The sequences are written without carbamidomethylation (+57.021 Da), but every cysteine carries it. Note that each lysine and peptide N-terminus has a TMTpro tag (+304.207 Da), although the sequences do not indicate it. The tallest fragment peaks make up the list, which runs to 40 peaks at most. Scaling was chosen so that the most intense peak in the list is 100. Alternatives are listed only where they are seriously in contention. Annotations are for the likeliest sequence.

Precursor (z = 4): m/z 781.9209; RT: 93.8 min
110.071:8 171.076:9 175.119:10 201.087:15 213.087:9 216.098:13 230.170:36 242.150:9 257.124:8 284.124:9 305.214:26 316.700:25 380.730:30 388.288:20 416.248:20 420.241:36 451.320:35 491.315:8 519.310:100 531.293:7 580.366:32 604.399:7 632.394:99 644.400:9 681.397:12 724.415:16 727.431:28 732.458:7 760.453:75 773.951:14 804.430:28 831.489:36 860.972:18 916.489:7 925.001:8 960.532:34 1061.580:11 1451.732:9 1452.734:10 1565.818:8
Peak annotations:
mz,ion
519.310,b2
632.394,b3
760.453,b4
420.241,b1
831.489,b5
451.320,y1
960.532,b6
580.366,y2
727.431,y3
804.430,y7(2+)
305.214,tag ion
860.972,y8(2+)
724.415,y6(2+)
201.087,internal-AE
216.098,internal-SQ
1061.580,b7
644.400,y5(2+)
242.150,internal-LQ
925.001,y9(2+)
491.315,a2
257.124,internal-QQ
732.458,a4
604.399,a3
916.489,y9-NH3(2+)
Putative IDs: {"DVLQAETSQQLCCQKFEK": "99%"}
Precursor mass error: +1.0 ppm | Share of listed intensity explained: 74% | Protein match: Sorting nexin-6 (SNX6, Q9UNH7) | Taxon: Homo sapiens | Observed mass: 3123.654 Da

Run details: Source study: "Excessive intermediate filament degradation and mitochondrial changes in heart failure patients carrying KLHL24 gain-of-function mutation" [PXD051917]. The sample was prepared from Homo sapiens. The sample was digested using trypsin. Spectra were recorded on Orbitrap Exploris 480 using HCD fragmentation.